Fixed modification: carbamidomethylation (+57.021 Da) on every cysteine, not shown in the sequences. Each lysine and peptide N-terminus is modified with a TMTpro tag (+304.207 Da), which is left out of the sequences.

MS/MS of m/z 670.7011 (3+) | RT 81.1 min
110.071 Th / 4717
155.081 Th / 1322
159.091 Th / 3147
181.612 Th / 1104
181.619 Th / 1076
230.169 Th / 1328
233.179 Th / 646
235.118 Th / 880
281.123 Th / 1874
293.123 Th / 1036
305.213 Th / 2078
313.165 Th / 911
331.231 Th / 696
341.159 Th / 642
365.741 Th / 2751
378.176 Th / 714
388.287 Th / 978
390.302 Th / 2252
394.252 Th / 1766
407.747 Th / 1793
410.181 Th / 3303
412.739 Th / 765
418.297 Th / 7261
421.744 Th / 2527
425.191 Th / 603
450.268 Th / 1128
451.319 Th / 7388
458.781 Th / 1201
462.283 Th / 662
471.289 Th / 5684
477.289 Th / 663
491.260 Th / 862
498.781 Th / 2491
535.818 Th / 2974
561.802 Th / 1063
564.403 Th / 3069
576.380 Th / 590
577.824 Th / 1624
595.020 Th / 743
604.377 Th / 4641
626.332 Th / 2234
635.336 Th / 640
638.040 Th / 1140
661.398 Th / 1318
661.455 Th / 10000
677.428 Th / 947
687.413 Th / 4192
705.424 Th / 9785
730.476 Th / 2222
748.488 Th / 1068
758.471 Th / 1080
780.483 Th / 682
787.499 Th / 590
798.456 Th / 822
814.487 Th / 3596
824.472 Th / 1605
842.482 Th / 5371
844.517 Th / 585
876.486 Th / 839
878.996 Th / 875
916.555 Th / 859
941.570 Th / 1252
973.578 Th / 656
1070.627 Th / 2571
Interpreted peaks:
451.319,y1
564.403,y2
661.455,y3
331.231,y3^2+
418.297,b1
604.377,b2
705.424,b3
842.482,b4
421.744,b4^2+
498.781,b6^2+
730.476,y4-H3PO4
365.741,y4-H3PO4^2+
916.555,y5-H3PO4
458.781,y5-H3PO4^2+
973.578,y6-H3PO4
1070.627,y7-H3PO4
535.818,y7-H3PO4^2+
687.413,b3-H2O
824.472,b4-H2O
412.739,b4-H2O^2+
626.332,b8-H3PO4^2+
390.302,a1
576.380,a2
677.428,a3
814.487,a4
638.040,parent-H3PO4^3+
155.081,int(PG)
235.118,int(HP)
341.159,int(PGW)
425.191,int(WTH)
110.071,immonium H
159.091,immonium W
305.213,cleaved tag
ID: IWTHPGWS[Phospho]PLK (prob. 99%)
Formula: C81[13C]14H143N18[15N]4O23P; Theoretical neutral mass: 2009.0785 Da; Explained intensity: 72%; Cleavages seen: 8 of 10; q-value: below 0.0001; Organism: Homo sapiens; Measured neutral mass: 2009.081 Da; Residues whose order the peaks leave open: P5-G6, W7-S8

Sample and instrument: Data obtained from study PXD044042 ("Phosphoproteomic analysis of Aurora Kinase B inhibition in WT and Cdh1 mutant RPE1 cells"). The sample was sourced from Homo sapiens. The proteins had been digested by trypsin. Note that the data were acquired on Orbitrap Eclipse with HCD fragmentation.